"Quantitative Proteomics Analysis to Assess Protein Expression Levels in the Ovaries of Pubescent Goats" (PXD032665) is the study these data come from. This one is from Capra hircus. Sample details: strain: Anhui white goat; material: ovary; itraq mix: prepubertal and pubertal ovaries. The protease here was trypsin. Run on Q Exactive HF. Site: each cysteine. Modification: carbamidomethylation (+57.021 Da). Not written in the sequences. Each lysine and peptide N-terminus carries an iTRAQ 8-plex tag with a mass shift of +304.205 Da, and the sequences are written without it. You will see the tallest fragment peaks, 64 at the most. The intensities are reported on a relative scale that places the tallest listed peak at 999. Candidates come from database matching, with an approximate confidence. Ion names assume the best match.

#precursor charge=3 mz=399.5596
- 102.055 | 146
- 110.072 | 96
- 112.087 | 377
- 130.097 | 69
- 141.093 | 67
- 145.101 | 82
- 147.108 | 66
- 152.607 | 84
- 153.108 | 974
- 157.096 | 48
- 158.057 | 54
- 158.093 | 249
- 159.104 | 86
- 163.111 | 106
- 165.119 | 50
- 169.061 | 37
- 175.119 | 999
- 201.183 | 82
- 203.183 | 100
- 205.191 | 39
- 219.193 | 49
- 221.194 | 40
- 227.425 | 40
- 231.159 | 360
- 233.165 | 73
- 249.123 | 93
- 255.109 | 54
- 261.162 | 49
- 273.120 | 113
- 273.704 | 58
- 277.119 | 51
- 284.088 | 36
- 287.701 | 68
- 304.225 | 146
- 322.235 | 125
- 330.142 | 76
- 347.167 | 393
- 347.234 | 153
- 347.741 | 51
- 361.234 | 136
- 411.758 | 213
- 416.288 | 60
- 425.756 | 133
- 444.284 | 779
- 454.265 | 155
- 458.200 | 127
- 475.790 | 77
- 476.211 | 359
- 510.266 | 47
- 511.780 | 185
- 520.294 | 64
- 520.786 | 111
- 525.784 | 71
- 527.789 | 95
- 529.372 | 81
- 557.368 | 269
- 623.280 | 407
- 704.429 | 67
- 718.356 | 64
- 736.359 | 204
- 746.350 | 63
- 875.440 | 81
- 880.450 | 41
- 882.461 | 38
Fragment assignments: y1 +R (175.119), y3 +GD (347.167), y4 +E (476.211), y5 +F (623.280), y6 +L (736.359), b1²⁺ +R (231.159), b2²⁺ +L (287.701), b3²⁺ +F (361.234), b4²⁺ +E (425.756), b5²⁺ +G (454.265), b6²⁺ +D (511.780), y1-NH3 (158.093), y2-NH3 (273.120), y3-NH3 (330.142), y4-H2O (458.200), y6-H2O (718.356), b2-NH3 (557.368), b3-NH3 (704.429), int FE-CO (249.123), int FE (277.119), E immonium (102.055), R-NH3 immonium (112.087)
Match: RLFEGDR
P(correct): 0.99
Modified residues: only the fixed ones | Monoisotopic mass: 1195.6616 Da | Precursor mass error: -3.9 ppm | Intensity explained: 52% | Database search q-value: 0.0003 | Stretches of unproven order: none